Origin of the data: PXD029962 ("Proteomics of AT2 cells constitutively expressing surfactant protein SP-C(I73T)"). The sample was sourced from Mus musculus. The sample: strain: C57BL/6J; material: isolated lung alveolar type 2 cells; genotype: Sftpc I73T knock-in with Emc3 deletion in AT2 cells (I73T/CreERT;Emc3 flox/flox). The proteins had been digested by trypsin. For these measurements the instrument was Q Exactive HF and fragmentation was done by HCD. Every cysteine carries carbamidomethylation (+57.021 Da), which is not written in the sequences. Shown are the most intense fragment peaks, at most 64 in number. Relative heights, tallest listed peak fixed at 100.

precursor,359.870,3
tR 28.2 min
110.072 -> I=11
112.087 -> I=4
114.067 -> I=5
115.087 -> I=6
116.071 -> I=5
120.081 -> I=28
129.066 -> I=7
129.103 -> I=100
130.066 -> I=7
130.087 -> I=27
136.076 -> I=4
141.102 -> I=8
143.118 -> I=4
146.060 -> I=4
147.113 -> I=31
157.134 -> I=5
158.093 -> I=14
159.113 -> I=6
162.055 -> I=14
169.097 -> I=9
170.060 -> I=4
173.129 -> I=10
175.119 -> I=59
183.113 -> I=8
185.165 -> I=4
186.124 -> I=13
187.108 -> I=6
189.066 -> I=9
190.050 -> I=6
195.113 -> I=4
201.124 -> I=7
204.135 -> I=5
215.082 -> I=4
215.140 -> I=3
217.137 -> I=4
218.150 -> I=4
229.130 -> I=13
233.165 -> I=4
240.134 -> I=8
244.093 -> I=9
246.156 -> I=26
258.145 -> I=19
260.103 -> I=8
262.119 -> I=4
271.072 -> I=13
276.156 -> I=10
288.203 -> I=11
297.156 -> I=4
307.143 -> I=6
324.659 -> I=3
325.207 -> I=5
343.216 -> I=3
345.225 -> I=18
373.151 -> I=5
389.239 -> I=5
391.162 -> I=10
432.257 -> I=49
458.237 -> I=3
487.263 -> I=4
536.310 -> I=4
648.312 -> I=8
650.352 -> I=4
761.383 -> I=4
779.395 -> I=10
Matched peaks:
147.113,y1 +K
276.156,y2 +E
389.239,y3 +I
536.310,y4 +F
650.352,y5 +N
779.395,y6 +E
129.103,y1-H2O
130.087,y1-NH3
258.145,y2-H2O
761.383,y6-H2O
141.102,b3-H2O^2
143.118,a2
373.151,internal ENF-H2O
391.162,internal ENF
120.081,F immonium
Matches: {"IGKENFIEK": "99%"}
Explained intensity: 37%; Bond coverage: 6 of 8; Protein match: General vesicular transport factor p115 (Uso1, Q9Z1Z0); Species: Mus musculus